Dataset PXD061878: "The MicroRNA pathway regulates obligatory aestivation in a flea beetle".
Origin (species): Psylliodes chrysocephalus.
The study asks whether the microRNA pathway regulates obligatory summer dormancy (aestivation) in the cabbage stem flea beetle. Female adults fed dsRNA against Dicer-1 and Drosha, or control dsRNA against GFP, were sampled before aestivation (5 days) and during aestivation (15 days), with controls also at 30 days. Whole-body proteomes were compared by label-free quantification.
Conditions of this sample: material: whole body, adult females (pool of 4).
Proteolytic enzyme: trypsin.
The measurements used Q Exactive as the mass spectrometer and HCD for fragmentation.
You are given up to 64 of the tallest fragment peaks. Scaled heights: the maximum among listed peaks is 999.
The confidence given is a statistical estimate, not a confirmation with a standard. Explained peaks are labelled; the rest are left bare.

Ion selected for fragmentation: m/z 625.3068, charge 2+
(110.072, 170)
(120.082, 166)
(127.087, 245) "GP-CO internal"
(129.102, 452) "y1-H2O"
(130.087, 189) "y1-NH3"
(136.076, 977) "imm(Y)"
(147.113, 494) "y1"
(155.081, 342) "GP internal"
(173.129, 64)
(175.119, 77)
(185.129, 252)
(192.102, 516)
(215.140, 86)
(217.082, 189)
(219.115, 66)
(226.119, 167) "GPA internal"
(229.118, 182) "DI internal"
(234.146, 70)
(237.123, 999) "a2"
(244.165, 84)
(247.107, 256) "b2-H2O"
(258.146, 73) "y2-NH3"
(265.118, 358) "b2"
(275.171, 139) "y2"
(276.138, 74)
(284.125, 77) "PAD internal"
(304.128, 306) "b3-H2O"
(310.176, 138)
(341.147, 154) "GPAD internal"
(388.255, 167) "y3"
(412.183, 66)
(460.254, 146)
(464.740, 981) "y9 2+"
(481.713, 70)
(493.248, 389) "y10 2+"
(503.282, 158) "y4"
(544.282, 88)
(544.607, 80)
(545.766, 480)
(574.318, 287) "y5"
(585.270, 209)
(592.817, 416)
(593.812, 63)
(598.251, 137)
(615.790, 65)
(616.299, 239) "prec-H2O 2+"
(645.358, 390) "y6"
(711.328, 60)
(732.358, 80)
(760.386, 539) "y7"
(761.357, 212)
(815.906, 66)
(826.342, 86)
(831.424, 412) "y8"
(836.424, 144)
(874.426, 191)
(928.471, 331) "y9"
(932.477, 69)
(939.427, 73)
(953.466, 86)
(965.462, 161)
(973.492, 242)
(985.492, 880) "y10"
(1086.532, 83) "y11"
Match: YTGPADAADIQK
Assignment confidence: almost certain
Formula: C54H84N14O20
Theoretical neutral mass: 1248.5986 Da
Mass error: +0.3 ppm
Intensity explained: 66%
Bonds covered: 11 of 11
Taxon: Psylliodes chrysocephalus
Observed mass: 1248.599 Da
Order not shown by the fragments: none